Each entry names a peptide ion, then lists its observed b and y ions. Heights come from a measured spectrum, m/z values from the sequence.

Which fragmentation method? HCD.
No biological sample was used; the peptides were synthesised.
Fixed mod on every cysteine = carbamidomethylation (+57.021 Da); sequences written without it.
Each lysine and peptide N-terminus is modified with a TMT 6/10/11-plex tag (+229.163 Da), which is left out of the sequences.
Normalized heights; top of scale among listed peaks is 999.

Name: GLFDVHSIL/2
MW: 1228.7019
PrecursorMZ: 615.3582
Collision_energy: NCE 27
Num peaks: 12
245.186 10 y2
332.218 20 y3
400.276 10 b2
449.753 529 b6(2+)
469.277 80 y4
493.269 999 b7(2+)
549.811 240 b8(2+)
568.345 110 y5
662.371 410 b4
761.440 310 b5
898.498 60 b6
985.530 10 b7

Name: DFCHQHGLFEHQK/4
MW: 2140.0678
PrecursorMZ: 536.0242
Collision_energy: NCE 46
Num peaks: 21
321.200 140 y3(2+)
344.201 10 y6(3+)
345.197 539 b1
352.162 40 b6(3+)
376.276 999 y1
385.722 10 y4(2+)
395.181 110 b4(2+)
459.210 190 b5(2+)
492.266 400 b2
504.334 709 y2
515.798 30 y6(2+)
527.740 130 b6(2+)
544.309 50 y7(2+)
556.251 440 b7(2+)
612.793 80 b8(2+)
641.393 150 y3
652.296 589 b3
686.327 40 b9(2+)
770.436 50 y4
789.355 220 b4
917.414 110 b5

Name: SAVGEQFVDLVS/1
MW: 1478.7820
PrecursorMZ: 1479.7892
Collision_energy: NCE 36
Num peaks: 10
317.202 440 b1
388.239 959 b2
487.308 719 b3
544.329 430 b4
673.372 899 b5
801.430 999 b6
948.499 539 b7
1047.567 130 b8
1162.594 829 b9
1275.678 120 b10

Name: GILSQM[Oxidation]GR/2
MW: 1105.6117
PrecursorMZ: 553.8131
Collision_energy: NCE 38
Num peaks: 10
175.119 759 y1
232.140 450 y2
287.192 539 b1
400.276 839 b2
513.360 589 b3
594.266 200 y5
600.392 639 b4
707.350 140 y6
728.450 999 b5
875.486 120 b6

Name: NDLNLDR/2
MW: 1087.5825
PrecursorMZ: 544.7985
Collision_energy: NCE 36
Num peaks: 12
175.119 999 y1
290.146 40 y2
344.213 100 b1
403.230 30 y3
459.240 649 b2
517.273 40 y4
572.324 230 b3
630.357 480 y5
686.367 500 b4
745.384 80 y6
799.451 130 b5
914.478 569 b6

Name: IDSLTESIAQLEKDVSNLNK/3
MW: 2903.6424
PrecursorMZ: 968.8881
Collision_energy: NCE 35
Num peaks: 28
343.254 999 b1
376.276 777 y1
458.281 666 b2
490.319 222 y2
545.313 222 b3
603.403 222 y3
658.397 333 b4
688.419 222 y8(2+)
717.446 111 y4
752.940 111 y9(2+)
759.445 111 b5
804.478 333 y5
873.512 222 y11(2+)
888.488 222 b6
903.546 333 y6
909.030 222 y12(2+)
975.520 333 b7
1001.559 666 b14(2+)
1009.088 111 y14(2+)
1018.573 333 y7
1088.604 222 b8
1151.631 222 b17(2+)
1159.641 222 b9
1224.192 222 y18(2+)
1265.194 111 b19(2+)
1281.705 333 y19(2+)
1287.699 222 b10
1529.826 111 b12

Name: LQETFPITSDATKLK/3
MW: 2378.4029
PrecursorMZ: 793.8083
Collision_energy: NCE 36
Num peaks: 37
343.254 380 b1
376.276 310 y1
423.812 70 y3(2+)
471.313 240 b2
474.336 120 y4(2+)
489.360 210 y2
509.855 999 y5(2+)
567.368 60 y6(2+)
600.355 320 b3
610.884 90 y7(2+)
661.408 170 y8(2+)
701.403 450 b4
717.950 20 y9(2+)
766.477 589 y10(2+)
840.011 170 y11(2+)
846.618 100 y3
848.472 679 b5
890.535 120 y12(2+)
945.524 50 b6
946.032 130 b13(2+)
947.665 100 y4
955.056 90 y13(2+)
1002.575 90 b14(2+)
1018.703 130 y5
1019.085 130 y14(2+)
1058.608 120 b7
1133.729 70 y6
1159.656 40 b8
1220.761 140 y7
1246.688 10 b9
1321.809 180 y8
1361.715 220 b10
1432.752 30 b11
1434.893 40 y9
1531.946 210 y10
1679.014 30 y11
1780.062 10 y12

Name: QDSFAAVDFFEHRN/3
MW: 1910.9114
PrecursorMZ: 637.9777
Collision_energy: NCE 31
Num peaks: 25
120.081 460 Imm-F
133.061 30 y1
213.614 50 y3(2+)
278.135 10 y4(2+)
289.162 100 y2
351.670 110 y5(2+)
358.229 30 b1
426.221 300 y3
473.256 90 b2
482.717 150 y7(2+)
532.251 150 y8(2+)
555.263 290 y4
560.288 270 b3
567.770 60 y9(2+)
603.289 30 y10(2+)
702.332 390 y5
707.356 579 b4
778.393 649 b5
812.386 20 b12(2+)
849.430 999 b6
964.427 569 y7
1063.496 360 y8
1134.533 70 y9
1205.570 20 y10
1210.594 30 b9

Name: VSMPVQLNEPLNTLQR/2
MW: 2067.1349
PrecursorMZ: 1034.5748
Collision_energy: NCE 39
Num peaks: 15
175.119 290 y1
329.239 480 b1
416.271 999 b2
517.309 110 y4
547.311 659 b3
644.364 90 b4
743.432 170 b5
841.489 709 y7
871.491 250 b6
1084.575 190 y9
1197.659 170 y10
1227.661 140 b9
1325.717 150 y11
1521.838 559 y13
1739.911 210 y15

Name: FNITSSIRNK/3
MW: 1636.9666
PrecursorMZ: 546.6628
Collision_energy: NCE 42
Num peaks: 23
323.714 40 y3(2+)
376.276 539 y1
377.239 380 b1
380.256 100 y4(2+)
423.772 60 y5(2+)
467.288 80 y6(2+)
490.319 659 y2
491.282 999 b2
517.811 100 y7(2+)
574.353 90 y8(2+)
574.835 150 b8(2+)
604.366 420 b3
631.375 290 y9(2+)
705.413 360 b4
792.445 160 b5
846.536 30 y5
879.477 190 b6
933.568 70 y6
992.561 40 b7
1034.616 130 y7
1147.700 30 y8
1261.743 100 y9
1262.705 90 b9

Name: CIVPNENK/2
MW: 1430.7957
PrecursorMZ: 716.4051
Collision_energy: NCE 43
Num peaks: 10
376.276 140 y1
390.201 999 b1
490.319 140 y2
503.285 529 b2
602.353 240 b3
619.361 60 y3
733.404 40 y4
813.449 40 b5
830.457 280 y5
929.525 30 y6

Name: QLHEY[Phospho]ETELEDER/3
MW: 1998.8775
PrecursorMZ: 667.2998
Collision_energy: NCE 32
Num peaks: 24
175.119 300 y1
304.162 619 y2
304.690 170 b3(2+)
358.229 60 b1
369.211 300 b4(2+)
419.188 70 y3
471.313 180 b2
490.726 370 b5(2+)
548.231 110 y4
555.247 260 b6(2+)
605.771 170 b7(2+)
608.372 200 b3
661.315 999 y5
670.292 310 b8(2+)
726.834 40 b9(2+)
737.414 50 b4
765.293 50 y11(2+)
790.358 100 y6
791.355 70 b10(2+)
848.869 130 b11(2+)
891.405 140 y7
1020.448 80 y8
1109.487 20 b6
1263.478 70 y9

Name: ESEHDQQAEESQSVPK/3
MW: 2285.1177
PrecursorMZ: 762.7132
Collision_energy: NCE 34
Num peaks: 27
237.168 20 y2(2+)
356.677 10 b4(2+)
359.213 10 b1
376.276 50 y1
414.190 60 b5(2+)
473.328 999 y2
478.220 140 b6(2+)
542.249 270 b7(2+)
572.397 90 y3
575.287 50 b3
577.767 210 b8(2+)
642.289 180 b9(2+)
659.429 170 y4
706.810 200 b10(2+)
712.346 50 b4
750.326 90 b11(2+)
787.488 50 y5
814.355 50 b12(2+)
827.373 90 b5
857.871 60 b13(2+)
874.520 80 y6
955.432 40 b6
1003.562 40 y7
1083.490 30 b7
1132.605 30 y8
1154.528 20 b8
1203.642 20 y9